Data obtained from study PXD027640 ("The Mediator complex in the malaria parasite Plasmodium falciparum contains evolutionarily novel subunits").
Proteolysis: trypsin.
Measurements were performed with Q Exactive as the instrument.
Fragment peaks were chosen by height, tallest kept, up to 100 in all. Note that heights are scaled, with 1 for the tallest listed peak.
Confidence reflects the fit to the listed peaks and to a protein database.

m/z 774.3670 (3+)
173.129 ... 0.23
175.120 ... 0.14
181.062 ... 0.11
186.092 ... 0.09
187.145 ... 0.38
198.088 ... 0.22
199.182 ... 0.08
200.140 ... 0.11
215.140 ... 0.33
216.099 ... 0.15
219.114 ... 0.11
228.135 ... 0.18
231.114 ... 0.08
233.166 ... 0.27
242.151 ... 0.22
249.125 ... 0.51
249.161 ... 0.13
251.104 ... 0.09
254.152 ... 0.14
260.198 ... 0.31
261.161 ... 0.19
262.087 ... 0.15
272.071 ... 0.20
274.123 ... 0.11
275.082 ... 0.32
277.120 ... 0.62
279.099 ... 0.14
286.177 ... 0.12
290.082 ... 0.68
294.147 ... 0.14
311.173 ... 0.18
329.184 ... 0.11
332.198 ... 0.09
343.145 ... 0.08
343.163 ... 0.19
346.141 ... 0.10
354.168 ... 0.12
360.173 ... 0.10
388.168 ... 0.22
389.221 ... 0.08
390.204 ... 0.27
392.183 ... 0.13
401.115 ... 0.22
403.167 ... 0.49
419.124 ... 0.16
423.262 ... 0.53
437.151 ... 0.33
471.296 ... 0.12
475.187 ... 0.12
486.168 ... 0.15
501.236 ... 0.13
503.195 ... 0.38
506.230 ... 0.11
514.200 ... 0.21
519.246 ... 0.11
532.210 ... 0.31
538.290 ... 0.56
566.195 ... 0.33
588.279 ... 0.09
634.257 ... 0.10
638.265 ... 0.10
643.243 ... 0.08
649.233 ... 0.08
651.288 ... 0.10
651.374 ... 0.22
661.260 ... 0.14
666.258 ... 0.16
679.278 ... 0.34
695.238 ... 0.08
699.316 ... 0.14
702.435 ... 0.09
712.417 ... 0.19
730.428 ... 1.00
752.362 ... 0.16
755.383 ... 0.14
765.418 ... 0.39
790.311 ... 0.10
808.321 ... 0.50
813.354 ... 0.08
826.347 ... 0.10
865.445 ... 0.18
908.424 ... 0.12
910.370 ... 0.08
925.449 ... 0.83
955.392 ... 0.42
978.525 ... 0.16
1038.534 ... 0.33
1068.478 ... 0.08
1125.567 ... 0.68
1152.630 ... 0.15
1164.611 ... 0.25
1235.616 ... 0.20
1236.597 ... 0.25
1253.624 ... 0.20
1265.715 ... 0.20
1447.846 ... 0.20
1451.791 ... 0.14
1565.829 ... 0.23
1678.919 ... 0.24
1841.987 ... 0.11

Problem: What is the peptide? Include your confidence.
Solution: FEC(cam)ELEFLQSLC(cam)NIDYIK
Probability correct: 99%

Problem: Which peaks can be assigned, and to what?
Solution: 249.125 is a2, 260.198 is y2, 277.120 is b2, 311.173 is internal-LQS-18, 329.184 is internal-LQS, 343.163 is internal-NID, 388.168 is internal-LC(cam)N, 389.221 is internal-FLQ, 390.204 is internal-LEF, 392.183 is internal-IDY, 401.115 is internal-EC(cam)E-18, 403.167 is internal-C(cam)EL, 419.124 is internal-EC(cam)E, 423.262 is y3, 437.151 is b3, 503.195 is internal-C(cam)NID, 506.230 is internal-NIDY, 519.246 is internal-ELEF, 532.210 is internal-EC(cam)EL, 538.290 is y4, 566.195 is b4, 651.288 is a5, 651.374 is y5, 679.278 is b5, 765.418 is y6, 790.311 is b6-18, 808.321 is b6, 908.424 is y7-17, 925.449 is y7, 955.392 is b7, 1038.534 is y8, 1068.478 is b8, 1125.567 is y9, 1235.616 is y10-18, 1236.597 is y10-17, 1253.624 is y10

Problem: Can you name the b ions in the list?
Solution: b2, b3, b4, b5, b6, b7 and b8.

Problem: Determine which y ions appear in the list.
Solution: y2, y3, y4, y5, y6, y7, y8, y9 and y10.

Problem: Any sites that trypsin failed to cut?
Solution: No, none.

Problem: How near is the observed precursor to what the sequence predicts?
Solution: m/z calculated: 774.3658. Resulting error: +1.6 ppm.